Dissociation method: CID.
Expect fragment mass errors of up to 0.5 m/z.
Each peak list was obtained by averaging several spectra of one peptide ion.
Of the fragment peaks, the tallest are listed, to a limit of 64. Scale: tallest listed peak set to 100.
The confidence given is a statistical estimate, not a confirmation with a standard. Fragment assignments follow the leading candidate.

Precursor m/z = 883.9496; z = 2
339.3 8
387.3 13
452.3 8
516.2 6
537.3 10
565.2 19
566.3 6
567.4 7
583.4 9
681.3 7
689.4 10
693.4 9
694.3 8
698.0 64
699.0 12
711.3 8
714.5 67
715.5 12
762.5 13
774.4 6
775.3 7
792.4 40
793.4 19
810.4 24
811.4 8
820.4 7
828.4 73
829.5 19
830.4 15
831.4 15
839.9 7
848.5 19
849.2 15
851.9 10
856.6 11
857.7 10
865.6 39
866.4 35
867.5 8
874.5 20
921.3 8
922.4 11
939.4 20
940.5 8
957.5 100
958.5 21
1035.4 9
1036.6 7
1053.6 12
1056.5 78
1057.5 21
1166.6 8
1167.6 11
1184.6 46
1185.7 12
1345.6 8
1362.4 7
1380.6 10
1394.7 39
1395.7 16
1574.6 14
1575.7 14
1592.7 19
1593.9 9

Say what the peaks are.
y8 957.5, y9 1056.5, y7 828.4, y6 714.5, y12^2 698.0, y10 1184.6, b7-18 792.4, y12 1394.7, b7 810.4, y8+i 958.5, y9+i 1057.5, b8 939.4, b7-18+i 793.4, b14 1592.7, y7+i 829.5, b5-18 565.2, y12+i 1395.7, y3 387.3, y13^2 762.5, y10+i 1185.7, y6+i 715.5, b8-17 922.4, y10-17 1167.6, b12 1380.6, b9-18 1035.4, b6-18 693.4, b8-18 921.3, y10-18 1166.6, b8+i 940.5, b6 711.3, b4-18 452.3, b9-18+i 1036.6, y4 516.2

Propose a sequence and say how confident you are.
ENEPIQVENPTELVR (high)